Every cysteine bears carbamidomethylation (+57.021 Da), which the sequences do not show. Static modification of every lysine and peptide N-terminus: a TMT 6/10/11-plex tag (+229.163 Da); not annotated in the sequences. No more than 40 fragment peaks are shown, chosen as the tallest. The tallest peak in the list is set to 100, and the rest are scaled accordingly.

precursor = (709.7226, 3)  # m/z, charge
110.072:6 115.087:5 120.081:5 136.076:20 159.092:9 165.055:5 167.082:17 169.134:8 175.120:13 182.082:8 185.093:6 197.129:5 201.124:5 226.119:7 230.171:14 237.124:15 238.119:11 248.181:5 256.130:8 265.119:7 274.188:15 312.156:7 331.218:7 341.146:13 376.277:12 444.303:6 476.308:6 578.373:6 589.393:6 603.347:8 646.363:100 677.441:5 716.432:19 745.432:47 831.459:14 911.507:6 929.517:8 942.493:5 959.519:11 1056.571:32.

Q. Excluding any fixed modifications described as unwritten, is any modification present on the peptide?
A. Yes, record deamidation on N12.

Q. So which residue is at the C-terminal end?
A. The residue is arginine (R).

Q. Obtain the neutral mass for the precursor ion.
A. 2126.146 Da, obtained as 3 × (m/z − 1.00728).

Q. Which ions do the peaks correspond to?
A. 646.363 (b4+), 745.432 (b5+), 1056.571 (y9+), 716.432 (y6+), 167.082 (int. PS-H2O), 274.188 (y2+), 831.459 (y7+), 230.171 (cleaved tag), 175.120 (y1+), 341.146 (int. PQN[Deamidated]), 238.119 (int. PSA-H2O), 959.519 (y8+), 169.134 (int. VP-CO), 603.347 (y5+), 256.130 (int. PSA), 929.517 (b7+), 312.156 (int. DVP), 331.218 (b1+), 226.119 (int. PQ), 911.507 (b7-H2O+), 444.303 (b2+), 185.093 (int. PS), 942.493 (y8-NH3+), 201.124 (int. LS), 197.129 (int. VP)

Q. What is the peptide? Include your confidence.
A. TLSDVPSAAPQN[Deamidated]LSLEVR (98%)

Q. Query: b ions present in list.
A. b1, b2, b4, b5 and b7.